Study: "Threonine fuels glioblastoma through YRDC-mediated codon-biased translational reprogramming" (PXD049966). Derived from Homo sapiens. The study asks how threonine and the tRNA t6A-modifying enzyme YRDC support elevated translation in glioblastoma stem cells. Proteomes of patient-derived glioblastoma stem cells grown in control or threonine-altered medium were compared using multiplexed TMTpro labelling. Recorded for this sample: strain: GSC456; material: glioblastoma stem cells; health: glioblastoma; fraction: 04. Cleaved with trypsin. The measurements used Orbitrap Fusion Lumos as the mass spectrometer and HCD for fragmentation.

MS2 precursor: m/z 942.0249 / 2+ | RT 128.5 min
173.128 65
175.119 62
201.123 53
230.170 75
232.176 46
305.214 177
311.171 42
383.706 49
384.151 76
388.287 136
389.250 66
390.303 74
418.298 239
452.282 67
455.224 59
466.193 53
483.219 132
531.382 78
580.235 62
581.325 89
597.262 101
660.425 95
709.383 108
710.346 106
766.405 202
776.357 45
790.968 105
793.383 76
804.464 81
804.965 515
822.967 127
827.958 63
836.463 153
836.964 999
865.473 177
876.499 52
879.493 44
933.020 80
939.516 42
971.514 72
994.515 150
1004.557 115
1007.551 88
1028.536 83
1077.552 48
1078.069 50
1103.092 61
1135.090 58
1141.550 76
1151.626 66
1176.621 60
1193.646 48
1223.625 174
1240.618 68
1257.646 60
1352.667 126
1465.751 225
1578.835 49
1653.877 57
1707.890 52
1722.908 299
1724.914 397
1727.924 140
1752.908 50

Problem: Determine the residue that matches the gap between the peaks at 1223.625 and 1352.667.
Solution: The residue matching the gap of 129.042 is glutamate (E), residue mass 129.043.

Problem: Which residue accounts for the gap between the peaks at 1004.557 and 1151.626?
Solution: It works out to 147.069, which fits phenylalanine (F) (residue mass 147.068).

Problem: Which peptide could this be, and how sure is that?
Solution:
1. (+304.21)-LLESEQFLTELTR - 0.99

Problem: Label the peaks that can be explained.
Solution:
  175.119 y1
  305.214 intact tag
  389.250 y3
  390.303 a1
  418.298 b1
  531.382 b2
  660.425 b3
  876.499 b5
  879.493 y7
  933.020 p-H2O²⁺
  1004.557 b6
  1007.551 y8
  1151.626 b7
  1223.625 y10
  1352.667 y11
  1465.751 y12

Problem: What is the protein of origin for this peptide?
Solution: Signal recognition particle 14 kDa protein (SRP14, P37108), residues 3 to 15.